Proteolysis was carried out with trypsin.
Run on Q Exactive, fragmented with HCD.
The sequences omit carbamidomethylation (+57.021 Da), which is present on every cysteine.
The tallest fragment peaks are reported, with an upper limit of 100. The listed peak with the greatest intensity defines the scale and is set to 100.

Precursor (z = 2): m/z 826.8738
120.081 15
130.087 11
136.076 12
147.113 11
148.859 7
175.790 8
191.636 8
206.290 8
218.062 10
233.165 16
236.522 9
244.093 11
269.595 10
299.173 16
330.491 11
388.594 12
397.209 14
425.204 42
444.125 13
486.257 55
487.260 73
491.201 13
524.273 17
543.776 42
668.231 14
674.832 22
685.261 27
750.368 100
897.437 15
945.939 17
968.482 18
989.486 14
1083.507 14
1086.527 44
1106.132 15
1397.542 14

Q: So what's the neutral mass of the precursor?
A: 1651.733 Da. Working: subtract the proton mass 1.00728 from the m/z, then multiply by 2.

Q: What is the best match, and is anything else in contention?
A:
1. (pyro)-QLGCQDAFPEVYDK [0.99]

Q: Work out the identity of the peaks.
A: 120.081 Imm-F; 130.087 y1-NH3; 136.076 Imm-Y; 147.113 y1; 425.204 y3; 524.273 y4; 668.231 b6-NH3; 685.261 b6; 750.368 y6; 897.437 y7; 968.482 y8; 1083.507 y9